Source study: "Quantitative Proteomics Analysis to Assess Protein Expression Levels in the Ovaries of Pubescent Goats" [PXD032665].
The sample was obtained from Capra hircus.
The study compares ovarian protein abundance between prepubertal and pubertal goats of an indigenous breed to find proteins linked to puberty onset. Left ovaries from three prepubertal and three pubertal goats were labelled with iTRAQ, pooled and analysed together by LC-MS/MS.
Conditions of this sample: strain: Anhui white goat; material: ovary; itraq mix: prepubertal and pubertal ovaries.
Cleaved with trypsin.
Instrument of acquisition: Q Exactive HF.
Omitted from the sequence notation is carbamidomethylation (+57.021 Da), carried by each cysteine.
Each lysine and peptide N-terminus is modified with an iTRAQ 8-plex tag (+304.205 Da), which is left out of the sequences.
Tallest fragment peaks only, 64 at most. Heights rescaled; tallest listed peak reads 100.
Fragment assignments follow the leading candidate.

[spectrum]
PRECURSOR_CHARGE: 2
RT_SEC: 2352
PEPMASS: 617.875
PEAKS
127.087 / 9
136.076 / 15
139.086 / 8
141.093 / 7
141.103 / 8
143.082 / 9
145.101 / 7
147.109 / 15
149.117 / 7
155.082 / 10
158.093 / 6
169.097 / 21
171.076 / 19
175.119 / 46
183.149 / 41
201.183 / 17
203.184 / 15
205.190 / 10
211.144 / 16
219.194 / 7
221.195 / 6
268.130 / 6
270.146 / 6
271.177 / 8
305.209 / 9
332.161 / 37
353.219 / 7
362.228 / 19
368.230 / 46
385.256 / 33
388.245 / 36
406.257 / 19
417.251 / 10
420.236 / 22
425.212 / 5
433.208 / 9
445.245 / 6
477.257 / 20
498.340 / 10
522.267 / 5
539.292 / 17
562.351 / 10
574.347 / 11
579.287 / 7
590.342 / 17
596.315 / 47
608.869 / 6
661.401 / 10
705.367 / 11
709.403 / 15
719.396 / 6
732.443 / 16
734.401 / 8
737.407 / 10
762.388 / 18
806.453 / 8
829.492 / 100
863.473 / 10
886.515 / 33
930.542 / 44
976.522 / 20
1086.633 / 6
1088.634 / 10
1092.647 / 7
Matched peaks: [(175.119, "y1"), (385.256, "y3"), (498.340, "y4"), (661.401, "y5"), (732.443, "y6"), (829.492, "y7"), (406.257, "b1"), (574.347, "b3"), (737.407, "b4"), (158.093, "y1-NH3"), (271.177, "y2-NH3"), (368.230, "y3-NH3"), (719.396, "b4-H2O"), (608.869, "p-H2O++"), (332.161, "internal PAY"), (445.245, "internal PAYI"), (136.076, "Y immonium")]
Candidate: TPAYIPIR
Estimated probability: 99%
Lower-ranked matches: none
PTMs: only the fixed ones
Calculated monoisotopic mass: 1233.7388 Da
Matched intensity: 37%
Measured neutral mass: 1233.735 Da